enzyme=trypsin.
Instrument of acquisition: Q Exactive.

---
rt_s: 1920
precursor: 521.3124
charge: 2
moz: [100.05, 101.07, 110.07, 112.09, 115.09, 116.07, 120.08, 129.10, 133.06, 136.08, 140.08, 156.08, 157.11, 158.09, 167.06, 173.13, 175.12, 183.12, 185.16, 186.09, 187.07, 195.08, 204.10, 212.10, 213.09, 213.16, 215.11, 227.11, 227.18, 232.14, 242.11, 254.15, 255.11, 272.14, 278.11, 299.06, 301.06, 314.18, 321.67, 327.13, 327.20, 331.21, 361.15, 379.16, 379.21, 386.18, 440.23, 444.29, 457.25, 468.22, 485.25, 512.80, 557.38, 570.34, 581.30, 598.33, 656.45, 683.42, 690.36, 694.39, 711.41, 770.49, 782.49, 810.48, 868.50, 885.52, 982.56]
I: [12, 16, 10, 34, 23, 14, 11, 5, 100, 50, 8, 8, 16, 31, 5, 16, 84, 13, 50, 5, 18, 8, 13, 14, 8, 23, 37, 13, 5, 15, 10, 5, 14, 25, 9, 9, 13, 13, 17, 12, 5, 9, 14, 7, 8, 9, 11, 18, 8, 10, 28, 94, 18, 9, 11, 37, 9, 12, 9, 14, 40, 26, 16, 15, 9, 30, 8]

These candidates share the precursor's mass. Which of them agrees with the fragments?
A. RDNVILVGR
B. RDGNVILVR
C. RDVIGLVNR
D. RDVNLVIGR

A; RDNVILVGR.

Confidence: secure, 99%
Annotation:
y1: 175.12
y2: 232.14
y3: 331.21
y4: 444.29
y5: 557.38
y6: 656.45
y7: 770.49
y8: 885.52
b2: 272.14
b3: 386.18
b4: 485.25
b5: 598.33
b6: 711.41
b7: 810.48
y1-H2O: 157.11
y1-NH3: 158.09
y2-NH3: 215.11
y3-NH3: 314.18
b2-NH3: 255.11
b4-NH3: 468.22
b5-NH3: 581.30
b6-NH3: 694.39
a4: 457.25
a5: 570.34
a6: 683.42
a7: 782.49
parent-NH3++: 512.80
int. VI-CO: 185.16
int. VI: 213.16
int. IL: 227.18
int. NVI: 327.20
imm R-NH3: 112.09